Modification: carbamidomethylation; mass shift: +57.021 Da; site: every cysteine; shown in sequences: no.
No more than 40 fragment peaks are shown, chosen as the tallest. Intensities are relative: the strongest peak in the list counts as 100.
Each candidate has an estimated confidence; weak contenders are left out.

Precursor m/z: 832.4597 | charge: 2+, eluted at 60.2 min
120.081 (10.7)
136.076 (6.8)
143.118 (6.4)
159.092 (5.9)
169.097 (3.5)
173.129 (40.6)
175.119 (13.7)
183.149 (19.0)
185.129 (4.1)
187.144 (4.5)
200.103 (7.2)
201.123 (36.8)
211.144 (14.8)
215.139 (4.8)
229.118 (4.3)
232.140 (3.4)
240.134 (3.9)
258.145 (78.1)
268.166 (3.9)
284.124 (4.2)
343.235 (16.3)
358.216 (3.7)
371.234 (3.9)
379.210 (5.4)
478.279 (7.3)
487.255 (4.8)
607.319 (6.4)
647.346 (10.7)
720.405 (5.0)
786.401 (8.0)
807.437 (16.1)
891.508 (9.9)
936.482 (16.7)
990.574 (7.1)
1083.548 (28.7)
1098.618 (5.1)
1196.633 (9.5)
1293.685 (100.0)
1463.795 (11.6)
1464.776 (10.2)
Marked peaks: 175.12 = y1+ +R | 232.14 = y2+ +G | 379.21 = y3+ +F | 478.28 = y4+ +V | 607.32 = y5+ +E | 720.41 = y6+ +L | 807.44 = y7+ +S | 936.48 = y8+ +E | 1083.55 = y9+ +F | 1196.63 = y10+ +L | 1293.69 = y11+ +P | 647.35 = y11++ | 1463.80 = y13+ +GL | 201.12 = b2+ +TV | 258.15 = b3+ +G | 371.23 = b4+ +L | 240.13 = b3-H2O+ | 173.13 = a2+ | 343.24 = a4+ | 183.15 = internal-LP-CO | 211.14 = internal-LP | 229.12 = internal-EV | 268.17 = internal-GLP | 358.22 = internal-PLF | 487.26 = internal-PLFE | 120.08 = Imm-F
Sequences that fit:
1. TVGLPLFESLEVFGR 0.99
Mods: none
Formula: C78H122N18O22
Calculated mass: 1662.8981 Da
Explained intensity: 84%
Cleavages seen: 13 of 14
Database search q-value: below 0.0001
Order not shown by the fragments: T1-V2

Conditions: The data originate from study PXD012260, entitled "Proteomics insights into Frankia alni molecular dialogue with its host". Taxonomy: Frankia alni ACN14a. Sample conditions: strain: ACN14a. Protease for the digest: trypsin. The instrument used was Q Exactive.